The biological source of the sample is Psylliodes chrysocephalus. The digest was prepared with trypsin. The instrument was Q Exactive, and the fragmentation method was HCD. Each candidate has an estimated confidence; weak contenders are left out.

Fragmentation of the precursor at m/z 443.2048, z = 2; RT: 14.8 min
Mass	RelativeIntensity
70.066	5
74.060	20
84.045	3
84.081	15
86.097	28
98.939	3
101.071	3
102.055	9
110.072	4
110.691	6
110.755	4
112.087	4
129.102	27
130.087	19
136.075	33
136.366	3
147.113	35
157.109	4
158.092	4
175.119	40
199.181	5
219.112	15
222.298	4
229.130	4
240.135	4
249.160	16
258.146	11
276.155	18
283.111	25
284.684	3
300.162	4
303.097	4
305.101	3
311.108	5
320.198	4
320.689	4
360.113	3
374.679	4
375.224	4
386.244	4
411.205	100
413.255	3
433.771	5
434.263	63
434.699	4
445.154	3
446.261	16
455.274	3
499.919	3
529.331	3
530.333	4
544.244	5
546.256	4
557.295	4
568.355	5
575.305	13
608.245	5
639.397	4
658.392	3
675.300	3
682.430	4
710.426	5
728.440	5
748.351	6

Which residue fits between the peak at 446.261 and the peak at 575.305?
The spacing comes out at 129.044. That corresponds to glutamate (E), residue mass 129.043.

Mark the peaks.
147.113 → y1 +K
276.155 → y2 +E
375.224 → y3 +V
446.261 → y4 +A
575.305 → y5 +E
311.108 → b2 +M(ox)Y
129.102 → y1-H2O
130.087 → y1-NH3
258.146 → y2-H2O
557.295 → y5-H2O
546.256 → b5-CH4SO
675.300 → b6-CH4SO
283.111 → a2
411.205 → prec-CH4SO^2
84.045 → E-H2O immonium
84.081 → K-NH3 immonium
102.055 → E immonium
136.075 → Y immonium

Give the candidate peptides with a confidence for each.
M(ox)YEAVEK
Reliability: very high, 99%

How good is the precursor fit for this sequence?
The error is +0.1 ppm relative to the theoretical m/z of 443.2048.

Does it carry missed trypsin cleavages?
Count: 0.

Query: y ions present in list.
y1, y2, y3, y4 and y5.

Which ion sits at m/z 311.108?
The ion b2 accounts for m/z 311.108: the first 2 residues (MY), charge 1+.